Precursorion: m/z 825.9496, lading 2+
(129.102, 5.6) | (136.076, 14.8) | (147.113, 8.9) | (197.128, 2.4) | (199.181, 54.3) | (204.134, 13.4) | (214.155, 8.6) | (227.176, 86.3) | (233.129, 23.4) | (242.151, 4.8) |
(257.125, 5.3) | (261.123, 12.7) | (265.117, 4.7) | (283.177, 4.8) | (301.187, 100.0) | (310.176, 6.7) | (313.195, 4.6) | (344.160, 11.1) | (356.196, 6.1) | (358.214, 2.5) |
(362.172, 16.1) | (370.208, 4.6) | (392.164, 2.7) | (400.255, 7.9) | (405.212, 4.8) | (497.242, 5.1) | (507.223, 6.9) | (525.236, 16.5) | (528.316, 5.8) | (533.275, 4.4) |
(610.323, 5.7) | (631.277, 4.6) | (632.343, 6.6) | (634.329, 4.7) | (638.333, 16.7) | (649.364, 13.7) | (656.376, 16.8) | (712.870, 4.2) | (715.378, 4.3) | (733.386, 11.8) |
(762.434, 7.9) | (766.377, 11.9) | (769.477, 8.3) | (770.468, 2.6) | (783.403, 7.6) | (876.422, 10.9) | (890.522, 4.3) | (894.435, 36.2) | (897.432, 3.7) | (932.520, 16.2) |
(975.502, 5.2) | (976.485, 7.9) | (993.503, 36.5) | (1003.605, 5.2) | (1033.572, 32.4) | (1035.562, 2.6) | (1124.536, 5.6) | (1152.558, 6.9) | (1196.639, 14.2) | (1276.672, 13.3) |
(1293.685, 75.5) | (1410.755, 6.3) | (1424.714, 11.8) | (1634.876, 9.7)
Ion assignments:
147.11 → y1+
204.13 → y2+
301.19 → y3+
400.26 → y4+
528.32 → y5+
656.38 → y6+
932.52 → y8+
1033.57 → y9+
1196.64 → y10+
1293.69 → y11+
1424.71 → y12+
712.87 → y12++
227.18 → b2+
358.21 → b3+
129.10 → y1-H2O+
283.18 → y3-H2O+
1276.67 → y11-NH3+
638.33 → y11-H2O++
199.18 → a2+
197.13 → internal VP
214.16 → internal IQ-CO
233.13 → internal PY-CO
242.15 → internal IQ
257.13 → internal QQ
261.12 → internal PY
265.12 → internal YT
344.16 → internal PYT-H2O
356.20 → internal QQV
362.17 → internal PYT
370.21 → internal IQQ
392.16 → internal MPY
405.21 → internal YIQ
525.24 → internal PYTY
533.28 → internal YIQQ
766.38 → internal PYTYIQ
136.08 → imm(Y)
Assignment: ILMPYTYIQQVPGK
Assignment confidence: 99%
Elemental formula: C78H123N17O20S
Monoisotopic mass: 1649.8851 Da
Backbone bonds with an ion: 11 of 13
Order taken from the database: Y7-I8

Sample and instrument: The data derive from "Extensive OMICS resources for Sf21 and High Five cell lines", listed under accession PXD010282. Organisms in this study: Spodoptera frugiperda and Trichoplusia ni. Recorded for this sample: strain: High Five; material: cells; extract: tryptic peptides, high pH reversed-phase prefractionated; method: MaxQuant Andromeda peak list, HCD FTMS. The protease here was trypsin. The software merged each recognised isotope cluster into one peak at charge 1.